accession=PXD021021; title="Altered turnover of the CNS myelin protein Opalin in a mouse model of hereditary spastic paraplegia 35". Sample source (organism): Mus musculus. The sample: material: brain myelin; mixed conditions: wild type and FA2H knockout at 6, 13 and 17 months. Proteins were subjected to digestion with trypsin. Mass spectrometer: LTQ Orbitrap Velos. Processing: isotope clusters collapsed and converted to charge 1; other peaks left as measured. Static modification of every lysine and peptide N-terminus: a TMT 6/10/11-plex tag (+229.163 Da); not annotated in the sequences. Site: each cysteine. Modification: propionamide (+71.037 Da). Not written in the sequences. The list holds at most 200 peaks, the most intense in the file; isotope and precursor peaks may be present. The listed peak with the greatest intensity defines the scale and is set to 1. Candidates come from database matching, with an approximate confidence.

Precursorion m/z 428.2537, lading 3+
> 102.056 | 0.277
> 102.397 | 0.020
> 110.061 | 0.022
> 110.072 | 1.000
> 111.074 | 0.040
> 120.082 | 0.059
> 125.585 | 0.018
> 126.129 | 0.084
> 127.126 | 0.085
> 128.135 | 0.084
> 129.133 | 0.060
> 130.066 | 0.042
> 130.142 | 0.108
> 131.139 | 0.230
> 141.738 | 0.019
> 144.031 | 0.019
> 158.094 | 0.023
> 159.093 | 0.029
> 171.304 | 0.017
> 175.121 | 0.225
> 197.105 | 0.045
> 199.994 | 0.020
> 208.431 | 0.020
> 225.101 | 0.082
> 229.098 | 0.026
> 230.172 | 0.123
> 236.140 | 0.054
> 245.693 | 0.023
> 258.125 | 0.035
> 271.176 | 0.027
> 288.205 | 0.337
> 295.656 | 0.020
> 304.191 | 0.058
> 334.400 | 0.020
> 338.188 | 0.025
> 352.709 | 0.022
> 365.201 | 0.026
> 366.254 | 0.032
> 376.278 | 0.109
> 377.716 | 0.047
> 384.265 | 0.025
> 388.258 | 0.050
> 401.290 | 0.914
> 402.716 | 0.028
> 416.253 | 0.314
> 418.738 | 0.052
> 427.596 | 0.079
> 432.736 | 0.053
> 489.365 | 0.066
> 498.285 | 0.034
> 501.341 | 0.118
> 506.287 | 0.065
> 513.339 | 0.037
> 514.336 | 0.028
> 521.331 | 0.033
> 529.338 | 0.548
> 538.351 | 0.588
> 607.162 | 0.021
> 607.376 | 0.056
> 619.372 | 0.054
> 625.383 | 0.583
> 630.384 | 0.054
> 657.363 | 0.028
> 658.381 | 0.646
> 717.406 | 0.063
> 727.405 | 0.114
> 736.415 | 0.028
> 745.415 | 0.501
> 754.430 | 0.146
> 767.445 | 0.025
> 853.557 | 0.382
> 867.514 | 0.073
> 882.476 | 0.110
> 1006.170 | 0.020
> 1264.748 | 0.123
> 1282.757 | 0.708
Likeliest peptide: WLESHLLR [confident, 99%]
PTMs: only the fixed ones
Elemental formula: C57[13C]4H96N15[15N]O14
Monoisotopic mass: 1281.7396 Da
Share of listed intensity explained: 83%
Cleavages seen: 7 of 7
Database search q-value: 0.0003
Protein's organism: Mus musculus
Fragment annotation: Imm-H at 110.072 | y3 at 401.290 | prec at 1282.757 | b3 at 658.381 | y4 at 538.351 | y5 at 625.383 | b2 at 529.338 | b4 at 745.415 | y2 at 288.205 | b1 at 416.253 | Imm-E at 102.056 | reporter at 131.139 | y1 at 175.121 | y6 at 754.430 | cleaved tag at 230.172 | a2 at 501.341 | b4-H2O at 727.405 | b5 at 882.476 | reporter at 130.142 | reporter at 127.126 | reporter at 128.135 | reporter at 126.129 | internal SH at 225.101 | y7 at 867.514 | reporter at 129.133 | y5-H2O++ at 304.191 | y5-H2O at 607.376 | a3 at 630.384 | b5-H2O++ at 432.736 | a1 at 388.258 | y6++ at 377.716 | internal SH-CO at 197.105 | Imm-H iso1 at 111.074 | b6++ at 498.285 | Imm-W at 159.093 | y6-H2O at 736.415 | y2-NH3 at 271.176 | y3-NH3 at 384.265 | y1-NH3 at 158.094